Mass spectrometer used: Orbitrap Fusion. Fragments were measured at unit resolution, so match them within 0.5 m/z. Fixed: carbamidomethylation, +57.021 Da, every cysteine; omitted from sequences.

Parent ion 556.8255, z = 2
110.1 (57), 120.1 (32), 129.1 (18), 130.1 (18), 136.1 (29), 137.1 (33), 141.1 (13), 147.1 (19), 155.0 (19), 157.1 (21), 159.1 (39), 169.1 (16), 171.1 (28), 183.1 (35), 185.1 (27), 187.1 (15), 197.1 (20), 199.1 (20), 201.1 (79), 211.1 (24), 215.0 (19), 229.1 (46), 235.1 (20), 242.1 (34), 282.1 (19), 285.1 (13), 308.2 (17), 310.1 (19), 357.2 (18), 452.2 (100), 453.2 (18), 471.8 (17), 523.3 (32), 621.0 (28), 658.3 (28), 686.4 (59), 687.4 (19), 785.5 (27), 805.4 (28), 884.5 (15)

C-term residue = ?
The residue is lysine (K).

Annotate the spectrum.
155.0 [y1 +K[Label:13C(6)15N(2)]]; 242.1 [y2 +S]; 452.2 [y4 +PL]; 523.3 [y5 +A]; 686.4 [y6 +Y]; 785.5 [y7 +V]; 884.5 [y8 +V]; 229.1 [b2 +EV]; 137.1 [y1-H2O]; 211.1 [b2-H2O]; 310.1 [b3-H2O]; 201.1 [a2]; 136.1 [immonium Y]; 453.2 [y4 13C]; 687.4 [y6 13C]

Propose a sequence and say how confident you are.
EVVVYAPLSK[Label:13C(6)15N(2)] (prob. 99%)

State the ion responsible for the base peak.
The annotation at m/z 452.2 is y4, which stands for the last 4 residues (PLSK), charge 1+.

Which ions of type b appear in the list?
b2.

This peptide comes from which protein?
Lymphoid-specific helicase (HELLS, Q9NRZ9), residues 465 to 474.

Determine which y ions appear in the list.
y1, y2, y4, y5, y6, y7 and y8.